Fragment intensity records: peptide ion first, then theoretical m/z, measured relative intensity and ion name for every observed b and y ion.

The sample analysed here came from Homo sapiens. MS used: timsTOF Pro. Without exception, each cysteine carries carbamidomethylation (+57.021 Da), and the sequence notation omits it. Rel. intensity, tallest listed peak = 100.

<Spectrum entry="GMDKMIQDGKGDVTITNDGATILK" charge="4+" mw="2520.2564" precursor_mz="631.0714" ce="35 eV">
<mz_array>432.191 545.366 563.232 602.387 638.787 676.316 717.414 738.845 804.374 831.457 919.401 932.505</mz_array>
<intensity_array>32 38 18 64 100 43 76 72 29 54 17 59</intensity_array>
<label>"b4" "y5" "b5" "y6" "b12^2+" "b6" "y7" "b14^2+" "b7" "y8" "b8" "y9"</label>
</Spectrum>

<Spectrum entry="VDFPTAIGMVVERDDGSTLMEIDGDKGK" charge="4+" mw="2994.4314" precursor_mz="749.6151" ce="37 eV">
<mz_array>204.134 332.229 362.171 504.278 603.805 619.305 732.389 733.346 744.393 765.885 861.431 933.431 982.965 992.472 1126.530 1269.115</mz_array>
<intensity_array>100 31 80 48 86 89 43 70 82 61 38 32 61 24 63 69</intensity_array>
<label>"y2" "y3" "b3" "y5" "y11^2+" "y6" "y7" "y14^2+" "b7" "b14^2+" "y8" "y17^2+" "y18^2+" "y9" "y21^2+" "y24^2+"</label>
</Spectrum>

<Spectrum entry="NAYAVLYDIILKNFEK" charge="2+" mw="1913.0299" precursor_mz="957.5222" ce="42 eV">
<mz_array>276.155 349.151 420.188 423.224 519.256 537.267 632.340 665.362 778.446 795.404 910.430 1004.614 1023.515 1119.641 1136.599 1282.704 1377.778 1395.788 1494.857</mz_array>
<intensity_array>60 70 100 63 87 22 63 49 51 23 74 33 12 34 43 6 30 47 58</intensity_array>
<label>"y2" "b3" "b4" "y3" "b5" "y4" "b6" "y5" "y6" "b7" "b8" "y8" "b9" "y9" "b10" "y10" "b12" "y11" "y12"</label>
</Spectrum>

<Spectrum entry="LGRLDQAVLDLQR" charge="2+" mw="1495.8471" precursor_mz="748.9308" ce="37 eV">
<mz_array>416.262 555.325 644.373 754.421 942.537 966.573 1081.600 1194.684</mz_array>
<intensity_array>100 45 52 55 86 44 71 60</intensity_array>
<label>"y3" "b5" "y5" "b7" "y8" "b9" "b10" "b11"</label>
</Spectrum>

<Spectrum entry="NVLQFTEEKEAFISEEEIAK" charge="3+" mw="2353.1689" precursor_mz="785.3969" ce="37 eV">
<mz_array>214.119 218.150 327.203 455.261 602.330 609.804 703.377 718.362 805.394 876.931 918.478 950.465 1071.036 1136.583</mz_array>
<intensity_array>75 100 88 70 81 72 23 70 52 60 36 30 95 7</intensity_array>
<label>"b2" "y2" "b3" "b4" "b5" "b10^2+" "b6" "y6" "y7" "y15^2+" "y8" "y16^2+" "y18^2+" "y10"</label>
</Spectrum>

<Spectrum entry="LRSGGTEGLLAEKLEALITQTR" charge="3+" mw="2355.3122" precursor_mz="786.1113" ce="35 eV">
<mz_array>404.225 414.246 492.777 522.806 586.854 618.357 656.865 713.407 731.441 743.435 777.928 802.478 813.446 871.463 893.009 926.531 931.521 984.547 1044.605 1055.584 1184.627 1312.722</mz_array>
<intensity_array>25 21 38 41 100 35 32 57 37 43 34 27 28 39 25 4 28 18 24 24 23 11</intensity_array>
<label>"y3" "b4" "b10^2+" "y9^2+" "y10^2+" "y5" "b13^2+" "b14^2+" "y6" "y13^2+" "b15^2+" "y7" "b16^2+" "b9" "y16^2+" "b18^2+" "y8" "b10" "y9" "b11" "b12" "b13"</label>
</Spectrum>

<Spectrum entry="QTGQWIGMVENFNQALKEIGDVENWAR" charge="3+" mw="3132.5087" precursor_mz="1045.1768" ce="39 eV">
<mz_array>287.135 415.194 601.273 714.357 750.894 771.378 871.945 945.479 946.438 1001.487 1002.500 1038.004 1059.522 1067.022 1094.546 1116.556 1210.587 1244.573</mz_array>
<intensity_array>100 57 54 50 58 35 88 69 41 26 53 55 45 50 44 42 43 72</intensity_array>
<label>"b3" "b4" "b5" "b6" "y13^2+" "b7" "y15^2+" "y16^2+" "y8" "b9" "y17^2+" "b18^2+" "y9" "y18^2+" "b19^2+" "y19^2+" "y21^2+" "b11"</label>
</Spectrum>

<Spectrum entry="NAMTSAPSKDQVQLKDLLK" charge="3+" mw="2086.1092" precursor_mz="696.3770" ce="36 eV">
<mz_array>260.197 600.353 729.487 756.443 791.962 835.478 857.545 886.002 951.522</mz_array>
<intensity_array>58 67 46 71 100 50 38 55 59</intensity_array>
<label>"y2" "y10^2+" "y6" "y13^2+" "y14^2+" "y15^2+" "y7" "y16^2+" "y17^2+"</label>
</Spectrum>

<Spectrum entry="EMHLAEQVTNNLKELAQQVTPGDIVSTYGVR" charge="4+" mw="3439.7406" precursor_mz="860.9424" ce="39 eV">
<mz_array>398.149 511.233 520.247 582.270 582.306 595.320 632.830 682.352 682.364 690.832 711.313 781.420 819.401 839.372 875.943 894.504 911.462 938.440 1009.531 1039.488 1039.520 1066.553 1089.055 1153.531 1163.605 1264.653 1267.574 1330.671 1380.658</mz_array>
<intensity_array>49 6 71 35 67 41 25 58 45 58 49 50 48 41 14 38 67 26 34 13 42 33 26 38 100 50 25 40 30</intensity_array>
<label>"b3" "b4" "b9^2+" "b5" "y11^2+" "y5" "y12^2+" "y6" "y13^2+" "b12^2+" "b6" "y7" "b14^2+" "b7" "b15^2+" "y8" "b16^2+" "b8" "y9" "b9" "b18^2+" "y10" "b19^2+" "b10" "y11" "y12" "b11" "b24^2+" "b12"</label>
</Spectrum>

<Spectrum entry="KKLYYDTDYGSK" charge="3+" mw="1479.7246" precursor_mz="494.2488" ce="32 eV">
<mz_array>257.197 454.230 533.345 569.257 670.304 785.331 948.395</mz_array>
<intensity_array>5 41 100 42 18 35 5</intensity_array>
<label>"b2" "y4" "b4" "y5" "y6" "y7" "y8"</label>
</Spectrum>

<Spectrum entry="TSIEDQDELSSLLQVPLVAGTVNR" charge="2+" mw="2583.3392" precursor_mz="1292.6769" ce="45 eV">
<mz_array>546.299 617.337 674.299 716.405 918.369 926.542 1025.610 1031.453 1118.485 1153.669 1266.753 1318.601 1559.744 1658.812</mz_array>
<intensity_array>45 100 48 23 71 37 11 44 59 49 43 22 58 36</intensity_array>
<label>"y5" "y6" "b6" "y7" "b8" "y9" "y10" "b9" "b10" "y11" "y12" "b12" "b14" "b15"</label>
</Spectrum>